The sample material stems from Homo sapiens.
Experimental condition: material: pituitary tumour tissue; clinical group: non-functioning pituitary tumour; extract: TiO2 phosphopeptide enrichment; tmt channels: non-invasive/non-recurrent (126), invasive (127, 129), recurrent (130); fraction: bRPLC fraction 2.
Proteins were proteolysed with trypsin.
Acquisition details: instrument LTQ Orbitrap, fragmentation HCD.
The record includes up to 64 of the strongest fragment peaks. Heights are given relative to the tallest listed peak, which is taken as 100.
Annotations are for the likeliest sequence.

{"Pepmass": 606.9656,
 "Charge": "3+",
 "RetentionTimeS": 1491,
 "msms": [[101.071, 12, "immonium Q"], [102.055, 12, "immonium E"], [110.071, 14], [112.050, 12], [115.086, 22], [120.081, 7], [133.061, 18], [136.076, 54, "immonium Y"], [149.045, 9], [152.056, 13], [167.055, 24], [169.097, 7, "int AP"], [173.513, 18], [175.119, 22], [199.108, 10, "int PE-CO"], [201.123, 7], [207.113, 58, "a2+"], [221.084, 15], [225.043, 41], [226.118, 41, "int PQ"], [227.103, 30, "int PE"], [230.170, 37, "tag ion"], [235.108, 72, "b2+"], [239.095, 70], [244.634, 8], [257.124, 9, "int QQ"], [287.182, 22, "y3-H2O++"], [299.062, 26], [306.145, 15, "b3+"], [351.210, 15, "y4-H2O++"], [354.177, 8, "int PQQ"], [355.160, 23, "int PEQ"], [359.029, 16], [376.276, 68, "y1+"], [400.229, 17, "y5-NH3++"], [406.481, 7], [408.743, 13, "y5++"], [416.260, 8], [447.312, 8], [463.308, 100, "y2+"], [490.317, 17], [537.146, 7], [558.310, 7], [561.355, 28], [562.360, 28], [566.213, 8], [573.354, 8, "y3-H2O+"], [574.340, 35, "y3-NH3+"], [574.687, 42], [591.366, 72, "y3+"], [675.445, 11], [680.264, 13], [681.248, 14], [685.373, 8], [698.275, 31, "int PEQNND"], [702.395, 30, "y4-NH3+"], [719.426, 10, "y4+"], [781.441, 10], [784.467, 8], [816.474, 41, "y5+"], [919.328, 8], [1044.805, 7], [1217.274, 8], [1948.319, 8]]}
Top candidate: YAAPEQNNDPQQSK(tmt)
ID confidence: 99%
Modifications: a TMT 6/10/11-plex tag on K14 | Elemental formula: C74[13C]4H120N21[15N]O28 | Theoretical neutral mass: 1817.8747 Da | Explained intensity: 59% | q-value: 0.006 | Source protein: WD repeat-containing protein 36 (WDR36, Q8NI36) | Protein's organism: Homo sapiens | Order taken from the database: Y1-A2, P4-D9